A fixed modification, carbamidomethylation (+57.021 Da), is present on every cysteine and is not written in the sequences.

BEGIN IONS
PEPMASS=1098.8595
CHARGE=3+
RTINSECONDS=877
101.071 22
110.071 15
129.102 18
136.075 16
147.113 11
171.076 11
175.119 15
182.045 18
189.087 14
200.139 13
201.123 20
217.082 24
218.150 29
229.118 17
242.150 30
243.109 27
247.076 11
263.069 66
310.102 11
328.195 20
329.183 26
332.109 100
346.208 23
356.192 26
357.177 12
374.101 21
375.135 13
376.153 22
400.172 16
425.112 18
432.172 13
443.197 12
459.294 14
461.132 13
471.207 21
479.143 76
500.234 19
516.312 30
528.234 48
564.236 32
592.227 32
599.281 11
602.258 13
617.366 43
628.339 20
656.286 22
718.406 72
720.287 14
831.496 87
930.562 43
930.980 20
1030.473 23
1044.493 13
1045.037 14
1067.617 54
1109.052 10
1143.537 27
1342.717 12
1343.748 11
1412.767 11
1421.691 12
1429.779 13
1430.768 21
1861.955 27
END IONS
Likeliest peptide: SEDM[Oxidation]LQMDIQNISSQESFQHVLTTGLQAK (0.99)
Theoretical neutral mass: 3293.5544 Da; Mass error: +0.7 ppm; Share of listed intensity explained: 72%; Bond coverage: 17 of 28; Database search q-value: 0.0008
Annotation:
147.113: y(1)
218.150: y(2)
346.208: y(3)
459.294: y(4)
516.312: y(5)
617.366: y(6)
718.406: y(7)
831.496: y(8)
930.562: y(9)
1067.617: y(10)
1429.779: y(13)
930.980: y(17)++
217.082: b(2)
332.109: b(3)
479.143: b(4)
592.227: b(5)
720.287: b(6)
129.102: y(1)-H2O
200.139: y(2)-H2O
201.123: y(2)-NH3
328.195: y(3)-H2O
329.183: y(3)-NH3
461.132: b(4)-H2O
656.286: b(6)-CH4SO
189.087: a(2)
564.236: a(5)
229.118: internal DI
242.150: internal LQ
243.109: internal QN
247.076: internal MD
263.069: internal DM[Oxidation]
356.192: internal IQN
357.177: internal DIQ
375.135: internal QMD
376.153: internal DM[Oxidation]L
432.172: internal SSQE
101.071: imm Q
110.071: imm H

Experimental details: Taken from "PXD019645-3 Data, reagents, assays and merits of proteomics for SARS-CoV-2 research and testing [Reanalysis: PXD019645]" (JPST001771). Sample details: material: cells. The digesting enzyme was trypsin. Mass spectrometer used: Orbitrap Fusion Lumos.